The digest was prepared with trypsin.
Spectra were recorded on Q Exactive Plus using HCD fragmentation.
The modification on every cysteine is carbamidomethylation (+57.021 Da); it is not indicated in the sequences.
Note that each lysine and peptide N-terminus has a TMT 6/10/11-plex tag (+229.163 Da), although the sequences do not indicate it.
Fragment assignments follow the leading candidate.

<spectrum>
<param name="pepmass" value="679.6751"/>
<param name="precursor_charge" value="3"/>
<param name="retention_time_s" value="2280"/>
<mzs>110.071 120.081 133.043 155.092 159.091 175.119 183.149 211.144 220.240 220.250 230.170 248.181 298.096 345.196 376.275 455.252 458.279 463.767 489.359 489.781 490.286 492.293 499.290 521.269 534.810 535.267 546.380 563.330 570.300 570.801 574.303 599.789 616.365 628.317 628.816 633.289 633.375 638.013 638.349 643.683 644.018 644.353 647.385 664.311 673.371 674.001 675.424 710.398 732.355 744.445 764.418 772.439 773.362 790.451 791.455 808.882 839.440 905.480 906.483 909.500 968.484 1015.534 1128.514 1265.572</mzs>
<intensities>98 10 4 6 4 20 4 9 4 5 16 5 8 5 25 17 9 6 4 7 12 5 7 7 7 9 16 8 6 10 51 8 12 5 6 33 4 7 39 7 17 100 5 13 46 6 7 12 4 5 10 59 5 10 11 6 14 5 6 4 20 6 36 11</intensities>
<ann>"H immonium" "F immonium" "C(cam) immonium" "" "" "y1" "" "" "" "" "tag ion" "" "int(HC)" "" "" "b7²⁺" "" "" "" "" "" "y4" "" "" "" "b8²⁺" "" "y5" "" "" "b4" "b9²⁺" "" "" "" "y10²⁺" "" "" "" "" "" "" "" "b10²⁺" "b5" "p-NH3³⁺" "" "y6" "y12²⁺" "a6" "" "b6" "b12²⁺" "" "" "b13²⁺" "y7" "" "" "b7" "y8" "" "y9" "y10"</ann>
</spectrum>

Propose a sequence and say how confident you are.
TAGDVVHCEEFAAFVR (firm)

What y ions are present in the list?
y1, y4, y5, y6, y7, y8, y9, y10 and y12.